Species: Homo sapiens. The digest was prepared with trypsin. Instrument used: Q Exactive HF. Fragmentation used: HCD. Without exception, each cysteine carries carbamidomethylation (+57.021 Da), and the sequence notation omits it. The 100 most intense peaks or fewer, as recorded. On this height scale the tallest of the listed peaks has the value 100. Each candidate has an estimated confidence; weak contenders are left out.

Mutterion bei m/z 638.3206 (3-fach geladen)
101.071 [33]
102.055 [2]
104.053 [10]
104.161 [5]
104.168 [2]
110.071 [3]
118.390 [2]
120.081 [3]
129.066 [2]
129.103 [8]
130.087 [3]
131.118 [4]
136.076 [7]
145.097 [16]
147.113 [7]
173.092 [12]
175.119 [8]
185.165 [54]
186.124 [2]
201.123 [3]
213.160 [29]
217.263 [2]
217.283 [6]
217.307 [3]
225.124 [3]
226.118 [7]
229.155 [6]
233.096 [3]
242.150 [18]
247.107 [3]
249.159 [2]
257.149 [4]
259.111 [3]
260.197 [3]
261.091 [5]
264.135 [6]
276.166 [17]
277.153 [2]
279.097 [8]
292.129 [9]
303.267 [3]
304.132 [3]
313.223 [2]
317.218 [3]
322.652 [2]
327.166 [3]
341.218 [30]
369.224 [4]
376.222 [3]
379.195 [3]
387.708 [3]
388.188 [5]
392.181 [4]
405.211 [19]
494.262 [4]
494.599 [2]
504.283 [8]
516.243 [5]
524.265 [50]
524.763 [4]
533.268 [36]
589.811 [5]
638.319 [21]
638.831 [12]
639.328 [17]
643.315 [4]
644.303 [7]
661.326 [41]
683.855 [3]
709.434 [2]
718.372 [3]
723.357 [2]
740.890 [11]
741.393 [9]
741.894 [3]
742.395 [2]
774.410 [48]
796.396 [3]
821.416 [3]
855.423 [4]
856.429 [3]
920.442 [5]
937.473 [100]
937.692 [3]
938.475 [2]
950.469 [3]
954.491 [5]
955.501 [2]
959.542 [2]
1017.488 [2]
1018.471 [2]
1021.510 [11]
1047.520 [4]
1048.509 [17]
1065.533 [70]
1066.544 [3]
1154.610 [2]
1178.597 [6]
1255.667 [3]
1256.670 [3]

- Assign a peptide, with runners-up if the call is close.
  TAMEPQTTVVHNATDGIK
ID confidence: high, 99%
Other contenders: none close

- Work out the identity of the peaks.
  147.113: y1, 260.197: y2, 317.218: y3, 718.372: y7, 855.423: y8, 954.491: y9, 1154.610: y11, 1255.667: y12, 740.890: y14 2+, 173.092: b2, 304.132: b3, 129.103: y1-H2O, 130.087: y1-NH3, 937.473: y9-NH3, 683.855: y13-NH3 2+, 796.396: y15-H2O 2+, 145.097: a2, 638.319: prec 3+, 327.166: internal PQT, 101.071: imm(Q), 102.055: imm(E), 104.053: imm(M), 110.071: imm(H), 741.393: y14 2+ iso1, 741.894: y14 2+ iso2, 742.395: y14 2+ iso3, 856.429: y8 iso1, 938.475: y9-NH3 iso1, 955.501: y9 iso1, 1256.670: y12 iso1

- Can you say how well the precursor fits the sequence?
  Theory gives m/z 638.3193; the error is then +2.1 ppm.

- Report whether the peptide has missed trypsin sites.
  No, none.